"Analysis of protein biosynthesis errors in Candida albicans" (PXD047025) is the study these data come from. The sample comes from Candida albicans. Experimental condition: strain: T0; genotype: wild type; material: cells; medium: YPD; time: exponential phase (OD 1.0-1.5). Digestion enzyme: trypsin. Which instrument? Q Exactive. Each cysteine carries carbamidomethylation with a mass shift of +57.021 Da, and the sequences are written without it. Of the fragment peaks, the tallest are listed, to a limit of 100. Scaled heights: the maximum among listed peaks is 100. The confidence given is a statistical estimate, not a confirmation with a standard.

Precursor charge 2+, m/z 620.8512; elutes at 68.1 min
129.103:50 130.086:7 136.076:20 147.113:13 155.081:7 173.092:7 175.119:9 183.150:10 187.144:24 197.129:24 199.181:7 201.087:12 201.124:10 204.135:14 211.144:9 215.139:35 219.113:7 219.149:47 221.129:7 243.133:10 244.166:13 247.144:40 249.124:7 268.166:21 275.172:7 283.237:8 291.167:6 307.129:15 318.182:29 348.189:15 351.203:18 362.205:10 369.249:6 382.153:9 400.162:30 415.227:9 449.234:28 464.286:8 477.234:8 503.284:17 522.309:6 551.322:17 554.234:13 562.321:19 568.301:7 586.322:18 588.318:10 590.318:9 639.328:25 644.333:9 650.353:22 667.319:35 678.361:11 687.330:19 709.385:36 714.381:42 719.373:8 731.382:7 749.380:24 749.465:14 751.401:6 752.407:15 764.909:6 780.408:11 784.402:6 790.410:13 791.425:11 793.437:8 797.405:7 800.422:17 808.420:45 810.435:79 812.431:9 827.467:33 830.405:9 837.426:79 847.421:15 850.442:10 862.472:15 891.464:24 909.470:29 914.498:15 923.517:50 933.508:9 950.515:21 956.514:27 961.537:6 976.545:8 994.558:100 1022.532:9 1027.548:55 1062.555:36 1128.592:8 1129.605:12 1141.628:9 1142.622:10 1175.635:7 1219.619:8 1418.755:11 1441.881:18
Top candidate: VFALTFLSSGAK
Conf.: confident
Alternative assignments: none
Chemical formula: C59H93N13O16; Theoretical neutral mass: 1239.6863 Da; Precursor mass error: +1.2 ppm; Matched intensity: 30%; Cleavages seen: 10 of 11; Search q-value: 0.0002; Neutral mass: 1239.688 Da; Stretches of unproven order: G10-A11
Interpreted peaks:
ion	m/z
y1-18	129.103
y1-17	130.086
y1	147.113
y2-17	201.124
a2	219.149
b2	247.144
y3	275.172
b3	318.182
y4	362.205
y5	449.234
y6	562.321
y7	709.385
y8	810.435
y9	923.517
y10-18	976.545
y10	994.558
y11	1141.628
y11 isotope	1142.622
Another precursor seems to contribute: DFHPGIIGLTGTFEQVK, 3+, precursor 620.33. Ions: b3 400.162, y4 503.284, b5 554.234, y5 650.353, b6 667.319, y6 751.401, b7 780.408, y7 808.420, b8 837.426, y8 909.470, b9 950.515